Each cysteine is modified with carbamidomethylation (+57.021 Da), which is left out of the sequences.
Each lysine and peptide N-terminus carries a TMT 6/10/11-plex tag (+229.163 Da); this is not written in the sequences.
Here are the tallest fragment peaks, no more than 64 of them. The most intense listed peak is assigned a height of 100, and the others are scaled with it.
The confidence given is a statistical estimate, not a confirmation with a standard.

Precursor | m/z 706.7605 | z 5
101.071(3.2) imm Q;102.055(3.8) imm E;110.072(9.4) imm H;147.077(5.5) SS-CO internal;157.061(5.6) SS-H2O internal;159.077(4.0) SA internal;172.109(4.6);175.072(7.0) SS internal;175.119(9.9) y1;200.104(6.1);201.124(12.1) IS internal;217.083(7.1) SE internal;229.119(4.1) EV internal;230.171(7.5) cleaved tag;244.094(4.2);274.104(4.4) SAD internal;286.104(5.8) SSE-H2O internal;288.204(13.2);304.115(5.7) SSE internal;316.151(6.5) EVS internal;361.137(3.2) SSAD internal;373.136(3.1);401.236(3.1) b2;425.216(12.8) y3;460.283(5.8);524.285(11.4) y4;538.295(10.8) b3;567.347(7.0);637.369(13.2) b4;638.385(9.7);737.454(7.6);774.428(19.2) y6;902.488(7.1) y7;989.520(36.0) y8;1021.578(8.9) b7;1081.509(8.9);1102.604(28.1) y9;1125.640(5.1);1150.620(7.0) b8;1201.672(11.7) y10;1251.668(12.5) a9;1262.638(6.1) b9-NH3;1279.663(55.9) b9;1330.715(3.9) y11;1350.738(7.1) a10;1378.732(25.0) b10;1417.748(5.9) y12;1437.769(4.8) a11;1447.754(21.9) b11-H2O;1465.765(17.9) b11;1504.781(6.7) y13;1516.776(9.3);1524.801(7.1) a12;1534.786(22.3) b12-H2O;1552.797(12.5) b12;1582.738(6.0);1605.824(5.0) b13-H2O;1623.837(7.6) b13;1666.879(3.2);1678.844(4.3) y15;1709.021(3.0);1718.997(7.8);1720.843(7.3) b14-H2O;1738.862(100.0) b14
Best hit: GNHVIRDEEVSSADISSSSEVISQHLVSYR (prob. 0.99)
Theoretical neutral mass: 3528.7648 Da
Mass error: +0.4 ppm
Explained intensity: 85%
Bonds covered: 23 of 29
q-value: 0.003
Protein match: Nucleoprotein TPR (TPR, P12270)
Protein's organism: Homo sapiens
Neutral mass: 3528.766 Da
Residues the ladder does not order: G1-N2, I5-D7, H25-L26, S28-Y29

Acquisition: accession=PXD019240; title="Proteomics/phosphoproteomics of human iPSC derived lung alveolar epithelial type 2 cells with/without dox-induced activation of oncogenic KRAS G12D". Sample from Homo sapiens. The sample: strain: iPSC line with NKX2-1 GFP and SFTPC tdTomato reporters; material: iPSC-derived alveolar epithelial type 2 cells; genotype: doxycycline-inducible KRAS G12D in AAVS1; extract: whole proteome; tmt mix: doxycycline vs vehicle. Proteins were subjected to digestion with trypsin. Measured on Q Exactive HF-X. Note that fragments of known charge are reported as if singly charged.